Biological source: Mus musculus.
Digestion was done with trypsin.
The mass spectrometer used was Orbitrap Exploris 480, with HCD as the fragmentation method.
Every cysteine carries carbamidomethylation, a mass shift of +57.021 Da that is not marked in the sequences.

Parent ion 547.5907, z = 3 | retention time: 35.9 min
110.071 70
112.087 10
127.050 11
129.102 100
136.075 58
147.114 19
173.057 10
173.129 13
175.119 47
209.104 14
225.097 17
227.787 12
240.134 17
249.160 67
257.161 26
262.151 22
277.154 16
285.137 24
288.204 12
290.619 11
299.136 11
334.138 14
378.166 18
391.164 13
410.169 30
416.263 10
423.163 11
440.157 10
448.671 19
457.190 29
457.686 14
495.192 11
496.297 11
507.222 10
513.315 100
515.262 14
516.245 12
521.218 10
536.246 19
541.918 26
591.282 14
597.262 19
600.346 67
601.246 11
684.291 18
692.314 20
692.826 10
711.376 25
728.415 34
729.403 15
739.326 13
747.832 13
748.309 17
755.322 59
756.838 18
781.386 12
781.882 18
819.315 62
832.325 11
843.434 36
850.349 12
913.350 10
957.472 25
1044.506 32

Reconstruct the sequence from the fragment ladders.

At charge 3+, a precursor m/z of 547.5907 gives a neutral mass of 1639.750 Da.

The y ions, taken from the C-terminus, build up from water plus a proton (19.018):
y1 175.119: +156.101 = R
y2 288.204: +113.085 = L/I
y3 416.263: +128.059 = Q
y4 513.315: +97.052 = P
y5 600.346: +87.031 = S
y6 728.415: +128.069 = Q
y7 843.434: +115.019 = D
y8 957.472: +114.038 = N
y9 1044.506: +87.034 = S
Remainder from the last y ion to MH+: 596.25 = a gap, not read here

With a proton (1.007) as the starting point, the b ladder from the N-terminus reads:
b(n) 597.262: +596.255 = a gap, not read here
b(n) 684.291: +87.029 = S
b(n) 913.350: +229.059 = a gap (could be D + N, in either order)

From these steps alone: [596.255]SNDQSPQLR. L = Leu or Ile.

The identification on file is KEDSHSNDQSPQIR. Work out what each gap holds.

596.255: KEDSH, 596.255 by calculation
The whole peptide comes to 1639.755 Da, against 1639.750 measured.

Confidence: 99%
Peak labels: 513.315 = y4+, 110.071 = imm H, 600.346 = y5+, 175.119 = y1+, 843.434 = y7+, 728.415 = y6+, 1044.506 = y9+, 457.190 = b8++, 257.161 = y4++, 541.918 = parent-NH3+++, 957.472 = y8+, 711.376 = y6-NH3+, 692.314 = y12++, 448.671 = b8-NH3++, 597.262 = b5+, 684.291 = b6+, 756.838 = y13++, 225.097 = internal-SH, 240.134 = b2-H2O+, 748.309 = y13-NH3++, 334.138 = b6-NH3++, 591.282 = y10++, 747.832 = y13-H2O++, 391.164 = b7-NH3++, 288.204 = y2+, 290.619 = b5-NH3++, 496.297 = y4-NH3+, 299.136 = b5++, 112.087 = imm R-NH3, 521.218 = b9++, 913.350 = b8+, 416.263 = y3+